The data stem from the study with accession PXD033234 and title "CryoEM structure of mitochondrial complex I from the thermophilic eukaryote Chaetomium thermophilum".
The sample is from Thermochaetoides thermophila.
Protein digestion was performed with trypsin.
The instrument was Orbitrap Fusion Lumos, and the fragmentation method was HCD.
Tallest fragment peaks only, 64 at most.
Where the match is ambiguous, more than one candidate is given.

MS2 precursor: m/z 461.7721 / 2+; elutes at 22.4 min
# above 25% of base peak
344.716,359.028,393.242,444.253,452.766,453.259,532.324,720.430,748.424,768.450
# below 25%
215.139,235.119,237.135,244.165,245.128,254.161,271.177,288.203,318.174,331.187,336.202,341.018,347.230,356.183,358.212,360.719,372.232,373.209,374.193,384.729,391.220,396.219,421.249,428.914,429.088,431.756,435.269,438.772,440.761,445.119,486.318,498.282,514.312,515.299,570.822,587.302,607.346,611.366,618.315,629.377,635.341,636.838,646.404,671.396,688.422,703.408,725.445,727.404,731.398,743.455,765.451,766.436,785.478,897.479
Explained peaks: y2 +IR at 288.203, y3 +F at 435.269, y4 +P at 532.324, y5 +R at 688.422, y5++ at 344.716, y6 +P at 785.478, y6++ at 393.242, b2 +HP at 235.119, b3 +R at 391.220, b5 +PF at 635.341, b5++ at 318.174, b6 +I at 748.424, y2-NH3 at 271.177, y4-H2O at 514.312, y4-NH3 at 515.299, y5-NH3 at 671.396, y5-NH3++ at 336.202, y6-NH3 at 768.450, y6-NH3++ at 384.729, b3-H2O at 373.209, b3-NH3 at 374.193, b5-NH3 at 618.315, b6-NH3 at 731.398, a5 at 607.346, a6 at 720.430, precursor-H2O++ at 452.766, precursor-NH3++ at 453.259, int(PF) at 245.128, int(PR) at 254.161, int(PFI) at 358.212, int(PRPF) at 498.282, int(PRPFI) at 611.366
Sequences that fit:
#1 HPRPFIR - 99%
Source protein: MICOS complex subunit MIC60 (CTHT_0073820, G0SHY5)
Location: 526-532
Species: Chaetomium thermophilum
Neutral mass: 921.530 Da